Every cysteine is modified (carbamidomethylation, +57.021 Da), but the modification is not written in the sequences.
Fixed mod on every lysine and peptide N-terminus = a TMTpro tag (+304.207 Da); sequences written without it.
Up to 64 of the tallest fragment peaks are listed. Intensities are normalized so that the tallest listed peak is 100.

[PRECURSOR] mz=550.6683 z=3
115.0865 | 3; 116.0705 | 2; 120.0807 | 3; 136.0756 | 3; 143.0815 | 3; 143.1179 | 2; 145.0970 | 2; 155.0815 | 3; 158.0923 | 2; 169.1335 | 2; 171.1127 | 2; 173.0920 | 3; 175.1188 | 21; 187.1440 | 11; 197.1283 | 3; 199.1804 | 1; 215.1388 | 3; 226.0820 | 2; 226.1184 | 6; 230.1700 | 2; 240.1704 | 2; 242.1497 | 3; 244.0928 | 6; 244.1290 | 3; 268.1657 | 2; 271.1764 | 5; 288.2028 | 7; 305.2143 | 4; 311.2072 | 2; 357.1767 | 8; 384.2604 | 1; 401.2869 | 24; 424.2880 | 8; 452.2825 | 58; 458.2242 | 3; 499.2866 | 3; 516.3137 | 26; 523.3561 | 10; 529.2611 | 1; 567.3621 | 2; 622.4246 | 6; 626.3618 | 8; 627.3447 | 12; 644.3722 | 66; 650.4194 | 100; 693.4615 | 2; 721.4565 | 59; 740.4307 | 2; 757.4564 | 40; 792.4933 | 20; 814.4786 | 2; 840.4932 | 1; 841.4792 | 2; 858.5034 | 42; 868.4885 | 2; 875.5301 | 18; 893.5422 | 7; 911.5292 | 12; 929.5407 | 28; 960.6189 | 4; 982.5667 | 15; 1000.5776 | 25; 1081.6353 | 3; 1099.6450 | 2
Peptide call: FVVAATLQDIIR
How sure: almost certain, 99%
PTMs: only the fixed ones
Chemical formula: C70[13C]7H129N17[15N]2O20
Calculated monoisotopic mass: 1648.9837 Da
Mass error: -0.4 ppm
Specificity: one end was not made by the enzyme
Residues the ladder does not order: none
Annotation: {"650.4194": "b3", "644.3722": "y5", "721.4565": "b4", "452.2825": "b1", "858.5034": "y7", "757.4564": "y6", "929.5407": "y8", "516.3137": "y4", "1000.5776": "y9", "401.2869": "y3", "175.1188": "y1", "792.4933": "b5", "875.5301": "b6-18", "982.5667": "y9-18", "911.5292": "y8-18", "627.3447": "y5-17", "187.1440": "int. TL-28", "523.3561": "a2", "357.1767": "int. LQD", "424.2880": "a1", "626.3618": "y5-18", "288.2028": "y2", "893.5422": "b6", "622.4246": "a3", "226.1184": "int. AAT-18", "244.0928": "int. QD", "271.1764": "y2-17", "305.2143": "intact tag", "155.0815": "int. AT-18", "215.1388": "int. TL", "242.1497": "int. LQ", "120.0807": "Imm-F", "244.1290": "int. AAT", "1081.6353": "y10-18", "197.1283": "int. TL-18", "499.2866": "y4-17", "115.0865": "int. AA-28", "143.0815": "int. AA", "173.0920": "int. AT", "458.2242": "int. TLQD", "158.0923": "y1-17", "740.4307": "y6-17", "143.1179": "int. VA-28", "171.1127": "int. VA", "841.4792": "y7-17", "145.0970": "int. AT-28", "693.4615": "a4", "1099.6450": "y10", "384.2604": "y3-17", "840.4932": "y7-18"}

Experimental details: organism=Rattus norvegicus. Conditions of this sample: material: hippocampus; time: young adult (8 weeks old at start); tmt mix: ethanol gavage and water gavage rats; fraction: 20. Enzymatic digestion was performed using trypsin. The experiment used Q Exactive HF as its mass spectrometer.